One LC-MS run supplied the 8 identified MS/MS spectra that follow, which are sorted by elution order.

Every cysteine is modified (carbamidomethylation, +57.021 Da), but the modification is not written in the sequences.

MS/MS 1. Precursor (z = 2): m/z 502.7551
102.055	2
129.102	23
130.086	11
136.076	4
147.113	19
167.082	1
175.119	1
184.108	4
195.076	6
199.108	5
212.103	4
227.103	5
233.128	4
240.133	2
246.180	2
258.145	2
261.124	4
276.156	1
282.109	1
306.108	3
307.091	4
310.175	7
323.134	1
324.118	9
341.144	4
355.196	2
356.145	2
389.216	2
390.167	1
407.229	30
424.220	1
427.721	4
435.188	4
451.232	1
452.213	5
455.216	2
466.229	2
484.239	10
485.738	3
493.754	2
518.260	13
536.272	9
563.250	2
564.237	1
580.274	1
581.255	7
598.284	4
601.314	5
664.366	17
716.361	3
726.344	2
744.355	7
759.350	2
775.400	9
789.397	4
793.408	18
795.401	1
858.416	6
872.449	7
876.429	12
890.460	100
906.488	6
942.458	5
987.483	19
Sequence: NPEKEPYK, 0.99
Peaks accounted for:
890.460 → y7+
407.229 → y3+
129.102 → y1-H2O+
147.113 → y1+
793.408 → y6+
664.366 → y5+
518.260 → y4-H2O+
130.086 → y1-NH3+
484.239 → internal PEKE
536.272 → y4+
324.118 → b3-NH3+
775.400 → y6-H2O+
744.355 → internal PEKEPY
872.449 → y7-H2O+
581.255 → b5-NH3+
310.175 → y2+
195.076 → b2-NH3+
227.103 → internal PE
199.108 → internal PE-CO
452.213 → b4-NH3+
598.284 → b5+
233.128 → internal PY-CO
212.103 → b2+
136.076 → Y immonium
261.124 → internal PY
341.144 → b3+
184.108 → a2+
258.145 → internal EK
355.196 → internal PEK
240.133 → internal EK-H2O
493.754 → precursor-H2O++
102.055 → E immonium
389.216 → y3-H2O+
451.232 → b4-H2O+
580.274 → b5-H2O+
390.167 → internal EPY
323.134 → b3-H2O+

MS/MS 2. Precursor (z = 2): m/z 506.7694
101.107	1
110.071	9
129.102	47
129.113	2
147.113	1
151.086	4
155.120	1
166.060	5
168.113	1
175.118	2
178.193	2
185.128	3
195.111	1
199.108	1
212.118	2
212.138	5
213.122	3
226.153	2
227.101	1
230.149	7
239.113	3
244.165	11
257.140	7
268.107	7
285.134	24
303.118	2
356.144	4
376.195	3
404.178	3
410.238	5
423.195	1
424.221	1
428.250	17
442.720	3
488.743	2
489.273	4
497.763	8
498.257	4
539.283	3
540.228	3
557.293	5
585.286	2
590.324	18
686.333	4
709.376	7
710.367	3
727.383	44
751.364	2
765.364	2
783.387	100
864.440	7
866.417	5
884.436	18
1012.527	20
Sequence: KTPEEPSPK, 0.99
Peaks accounted for:
783.387 → y7+
129.102 → y1-H2O+
1012.527 → precursor+
884.436 → y8+
428.250 → y4+
244.165 → y2+
497.763 → precursor-H2O++
230.149 → b2+
557.293 → y5+
410.238 → y4-H2O+
212.138 → b2-H2O+
866.417 → b8+
356.144 → internal PEE
686.333 → y6+
498.257 → precursor-NH3++
540.228 → internal PEEPS
213.122 → b2-NH3+
539.283 → y5-H2O+
442.720 → y8++
585.286 → b5+
226.153 → y2-H2O+
751.364 → b7-H2O+
147.113 → y1+
101.107 → a1+
227.101 → internal PE
199.108 → internal TP

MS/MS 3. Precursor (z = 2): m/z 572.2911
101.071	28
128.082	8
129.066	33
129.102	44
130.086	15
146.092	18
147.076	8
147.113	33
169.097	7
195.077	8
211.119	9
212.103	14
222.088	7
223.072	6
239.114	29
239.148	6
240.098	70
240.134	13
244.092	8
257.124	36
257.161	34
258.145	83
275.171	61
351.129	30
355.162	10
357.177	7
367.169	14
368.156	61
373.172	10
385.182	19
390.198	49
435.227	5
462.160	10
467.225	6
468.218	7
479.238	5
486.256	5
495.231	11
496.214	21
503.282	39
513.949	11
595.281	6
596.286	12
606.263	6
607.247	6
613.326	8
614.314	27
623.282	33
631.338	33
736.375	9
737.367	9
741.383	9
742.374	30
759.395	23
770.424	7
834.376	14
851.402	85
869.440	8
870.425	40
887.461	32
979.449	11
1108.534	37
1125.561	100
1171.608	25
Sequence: QQQQQLDQK, 0.99
Peaks accounted for:
851.402 → b7-H2O+
258.145 → y2-NH3+
240.098 → b2-NH3+
368.156 → b3-NH3+
275.171 → y2+
390.198 → y3+
129.102 → y1-H2O+
870.425 → y7-NH3+
503.282 → y4+
257.124 → b2+
257.161 → y2-H2O+
147.113 → y1+
631.338 → y5+
887.461 → y7+
742.374 → y6-NH3+
239.114 → b2-H2O+
101.071 → a1+
614.314 → y5-NH3+
759.395 → y6+
496.214 → b4-NH3+
385.182 → b3+
130.086 → y1-NH3+
367.169 → b3-H2O+
979.449 → b8-H2O+
495.231 → b4-H2O+
373.172 → y3-NH3+
736.375 → b6-H2O+
741.383 → y6-H2O+
613.326 → y5-H2O+
869.440 → y7-H2O+
244.092 → internal DQ
357.177 → internal QLD
486.256 → y4-NH3+
435.227 → y7-H2O++

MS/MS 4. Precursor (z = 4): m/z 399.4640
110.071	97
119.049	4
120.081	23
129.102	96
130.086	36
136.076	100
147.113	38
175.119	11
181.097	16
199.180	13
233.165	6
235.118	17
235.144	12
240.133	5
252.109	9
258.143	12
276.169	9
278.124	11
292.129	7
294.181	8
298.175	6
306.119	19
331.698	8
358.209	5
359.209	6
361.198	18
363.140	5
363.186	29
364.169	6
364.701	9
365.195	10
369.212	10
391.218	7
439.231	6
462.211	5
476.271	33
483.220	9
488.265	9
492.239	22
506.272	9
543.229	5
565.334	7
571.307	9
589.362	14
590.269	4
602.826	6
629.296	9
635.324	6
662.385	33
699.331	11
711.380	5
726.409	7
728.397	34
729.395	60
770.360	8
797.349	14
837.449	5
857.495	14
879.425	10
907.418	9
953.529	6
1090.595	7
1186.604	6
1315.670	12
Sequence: VYQNHVQHLISEK, 0.99
Peaks accounted for:
136.076 → Y immonium
110.071 → H immonium
129.102 → y1-H2O+
147.113 → y1+
130.086 → y1-NH3+
476.271 → y4+
363.186 → y3+
589.362 → y5+
258.143 → y2-H2O+
1315.670 → y11-NH3+
235.144 → a2+
365.195 → internal HVQ
1090.595 → y9+
726.409 → y6+
602.826 → y10++
953.529 → y8+
543.229 → internal YQNH
837.449 → y7-NH3+

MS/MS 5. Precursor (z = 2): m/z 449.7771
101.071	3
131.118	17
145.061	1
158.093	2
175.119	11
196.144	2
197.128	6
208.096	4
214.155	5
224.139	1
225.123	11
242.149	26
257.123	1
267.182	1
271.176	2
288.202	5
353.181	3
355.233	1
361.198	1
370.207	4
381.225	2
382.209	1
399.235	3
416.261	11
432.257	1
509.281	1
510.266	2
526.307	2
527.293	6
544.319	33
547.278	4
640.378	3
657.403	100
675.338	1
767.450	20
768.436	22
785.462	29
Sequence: IQIQQLR, 0.99
Peaks accounted for:
657.403 → y5+
544.319 → y4+
785.462 → y6+
242.149 → b2+
768.436 → y6-NH3+
416.261 → y3+
225.123 → b2-NH3+
175.119 → y1+
527.293 → y4-NH3+
288.202 → y2+
214.155 → a2+
370.207 → internal QIQ
399.235 → y3-NH3+
101.071 → Q immonium
640.378 → y5-NH3+
526.307 → y4-H2O+
158.093 → y1-NH3+
271.176 → y2-NH3+
257.123 → internal QQ
355.233 → b3+
224.139 → b2-H2O+

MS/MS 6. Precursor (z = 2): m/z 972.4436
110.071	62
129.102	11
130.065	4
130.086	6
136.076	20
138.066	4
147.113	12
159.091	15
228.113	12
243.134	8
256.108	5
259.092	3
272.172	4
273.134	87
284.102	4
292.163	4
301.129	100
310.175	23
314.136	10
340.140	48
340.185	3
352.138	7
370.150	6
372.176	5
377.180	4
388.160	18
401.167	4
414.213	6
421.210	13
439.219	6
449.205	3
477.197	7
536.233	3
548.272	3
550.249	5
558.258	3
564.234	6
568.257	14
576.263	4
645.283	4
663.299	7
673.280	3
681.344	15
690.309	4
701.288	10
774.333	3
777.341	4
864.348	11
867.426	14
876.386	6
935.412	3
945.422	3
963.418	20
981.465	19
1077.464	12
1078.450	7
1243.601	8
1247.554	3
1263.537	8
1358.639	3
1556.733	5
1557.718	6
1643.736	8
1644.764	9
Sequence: HYSPTDYVNWLEEYK, 0.99
Peaks accounted for:
301.129 → b2+
273.134 → a2+
110.071 → H immonium
310.175 → y2+
963.418 → b8+
136.076 → Y immonium
981.465 → y7+
388.160 → b3+
159.091 → W immonium
681.344 → y5+
568.257 → y4+
867.426 → y6+
421.210 → y3-H2O+
147.113 → y1+
1077.464 → b9+
129.102 → y1-H2O+
864.348 → b7+
701.288 → b6+
314.136 → internal PTD
1263.537 → b10+
1243.601 → y9+
243.134 → internal LE
1643.736 → y13+
477.197 → internal PTDY
130.086 → y1-NH3+
370.150 → b3-H2O+
439.219 → y3+
414.213 → internal NWL
1556.733 → y12+
550.249 → y4-H2O+
372.176 → internal LEE
576.263 → internal PTDYV
292.163 → y2-H2O+
401.167 → internal SPTD
690.309 → internal PTDYVN
377.180 → internal YVN
449.205 → internal YSPT
259.092 → internal EE
558.258 → internal WLEE
1358.639 → y10+

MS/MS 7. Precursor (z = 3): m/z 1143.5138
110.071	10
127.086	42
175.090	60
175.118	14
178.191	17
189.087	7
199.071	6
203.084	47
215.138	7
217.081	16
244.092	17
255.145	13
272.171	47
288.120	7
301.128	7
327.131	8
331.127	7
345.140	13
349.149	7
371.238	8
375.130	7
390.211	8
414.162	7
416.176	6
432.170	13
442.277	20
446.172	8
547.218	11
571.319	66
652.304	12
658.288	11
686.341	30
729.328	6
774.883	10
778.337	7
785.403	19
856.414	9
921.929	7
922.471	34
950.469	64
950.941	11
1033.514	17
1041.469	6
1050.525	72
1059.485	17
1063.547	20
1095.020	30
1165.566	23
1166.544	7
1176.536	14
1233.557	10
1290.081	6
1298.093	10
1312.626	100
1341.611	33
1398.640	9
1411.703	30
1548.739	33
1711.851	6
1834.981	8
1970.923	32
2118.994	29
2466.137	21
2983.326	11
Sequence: AMAGDTSLSENYAFAGMYHVFDQHVDEAVPR, 0.99
Peaks accounted for:
1312.626 → y11+
1050.525 → y9+
571.319 → y5+
175.090 → a2+
203.084 → b2+
272.171 → y2+
922.471 → y8+
1548.739 → y13+
1341.611 → y23++
1970.923 → y17+
686.341 → y6+
1095.020 → y19++
1411.703 → y12+
1165.566 → y10+
2466.137 → y21+
442.277 → y4+
785.403 → y7+
1059.485 → y18++
244.092 → internal EN
1033.514 → y9-NH3+
217.081 → internal DT
175.118 → y1+
1176.536 → y20++
345.140 → internal AGDT
255.145 → y2-NH3+
432.170 → internal MYH
2983.326 → y26+
547.218 → b6+
110.071 → H immonium
1298.093 → y22++
774.883 → y13++
1233.557 → y21++
856.414 → y14++
371.238 → y3+
446.172 → b5+
375.130 → internal MAGD
349.149 → internal NYA
331.127 → internal SEN
921.929 → y15++
189.087 → internal TS
301.128 → internal YH
1711.851 → y14+
729.328 → b8-H2O+
199.071 → internal DT-H2O

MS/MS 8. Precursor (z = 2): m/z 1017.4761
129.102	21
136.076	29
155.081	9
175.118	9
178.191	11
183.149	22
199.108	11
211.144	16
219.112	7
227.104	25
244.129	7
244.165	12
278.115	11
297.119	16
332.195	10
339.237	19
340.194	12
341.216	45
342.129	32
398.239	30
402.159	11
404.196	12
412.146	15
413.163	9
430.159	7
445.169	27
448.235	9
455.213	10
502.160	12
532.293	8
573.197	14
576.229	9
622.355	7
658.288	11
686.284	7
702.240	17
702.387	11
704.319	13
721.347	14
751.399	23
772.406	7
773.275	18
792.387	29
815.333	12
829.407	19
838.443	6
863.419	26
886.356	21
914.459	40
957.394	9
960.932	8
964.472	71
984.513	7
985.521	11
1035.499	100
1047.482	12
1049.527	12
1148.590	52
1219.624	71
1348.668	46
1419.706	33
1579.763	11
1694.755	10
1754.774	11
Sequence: LPEDCAEALATAACLCLR, 0.99
Peaks accounted for:
1035.499 → y9+
1219.624 → y11+
964.472 → y8+
1148.590 → y10+
1348.668 → y12+
1419.706 → y13+
342.129 → internal PED
792.387 → y6+
863.419 → y7+
227.104 → internal PE
183.149 → a2+
886.356 → b8+
702.240 → internal PEDCAE
211.144 → b2+
721.347 → y5+
573.197 → internal PEDCA
704.319 → y5-NH3+
815.333 → b7+
502.160 → internal PEDC
1579.763 → y14+
199.108 → internal PE-CO
658.288 → a6+
455.213 → b4+
1694.755 → y15+
175.118 → y1+
448.235 → y3+
960.932 → y17++
686.284 → b6+
244.129 → internal ATA

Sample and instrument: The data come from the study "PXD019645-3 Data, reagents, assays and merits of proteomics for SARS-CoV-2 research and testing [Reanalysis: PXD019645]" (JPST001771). Recorded for this sample: material: cells. enzyme=trypsin. Measurements were performed with Orbitrap Fusion Lumos as the instrument.